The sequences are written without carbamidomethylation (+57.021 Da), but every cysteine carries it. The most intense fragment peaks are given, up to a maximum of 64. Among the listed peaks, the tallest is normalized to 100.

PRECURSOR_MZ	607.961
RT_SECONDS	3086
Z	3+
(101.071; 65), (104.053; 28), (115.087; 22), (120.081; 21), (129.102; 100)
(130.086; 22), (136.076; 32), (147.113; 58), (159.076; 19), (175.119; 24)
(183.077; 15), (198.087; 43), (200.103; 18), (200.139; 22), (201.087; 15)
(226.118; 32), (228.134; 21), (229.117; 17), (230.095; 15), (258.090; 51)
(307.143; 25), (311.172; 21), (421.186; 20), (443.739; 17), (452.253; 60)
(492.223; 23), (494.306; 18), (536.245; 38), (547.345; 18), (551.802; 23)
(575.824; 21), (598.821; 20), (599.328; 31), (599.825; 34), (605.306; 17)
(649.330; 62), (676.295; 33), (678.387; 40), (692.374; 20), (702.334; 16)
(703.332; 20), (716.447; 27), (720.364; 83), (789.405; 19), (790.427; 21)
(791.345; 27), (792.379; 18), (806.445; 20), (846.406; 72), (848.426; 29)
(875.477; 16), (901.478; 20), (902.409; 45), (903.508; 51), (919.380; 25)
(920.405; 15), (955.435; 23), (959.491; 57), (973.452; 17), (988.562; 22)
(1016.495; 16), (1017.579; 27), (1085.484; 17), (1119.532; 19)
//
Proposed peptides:
1) ASMKEEDQPQMTVSLK | 0.90
Modifications: none
Molecular formula: C75H128N20O28S2
Calculated monoisotopic mass: 1820.8648 Da
Share of listed intensity explained: 29%
Protein match: Biopolymer transporter ExbD (DW712_06355, A0A139KNY0)
Position in protein: 106-121
Observed mass: 1820.861 Da
Order taken from the database: A1-S2, M3-E6, D7-Q8, T12-L15
Ion assignments:
  101.071 Imm-Q
  104.053 Imm-M
  129.102 y1-18
  130.086 y1-17
  147.113 y1
  159.076 b2
  443.739 y8-17^2
  452.253 y8^2
  547.345 y5
  676.295 b6
  678.387 y6
  806.445 y7
  903.508 y8
  919.380 b8

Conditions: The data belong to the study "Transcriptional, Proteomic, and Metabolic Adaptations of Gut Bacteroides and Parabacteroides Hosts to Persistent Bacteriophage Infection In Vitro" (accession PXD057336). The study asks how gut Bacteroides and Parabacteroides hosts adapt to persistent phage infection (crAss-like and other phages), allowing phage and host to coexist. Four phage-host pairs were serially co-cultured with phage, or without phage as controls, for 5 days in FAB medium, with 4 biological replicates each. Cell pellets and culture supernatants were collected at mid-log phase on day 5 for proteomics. The proteins had been digested by trypsin. The fragmentation method was HCD, and the measurements were made on Orbitrap Exploris 480.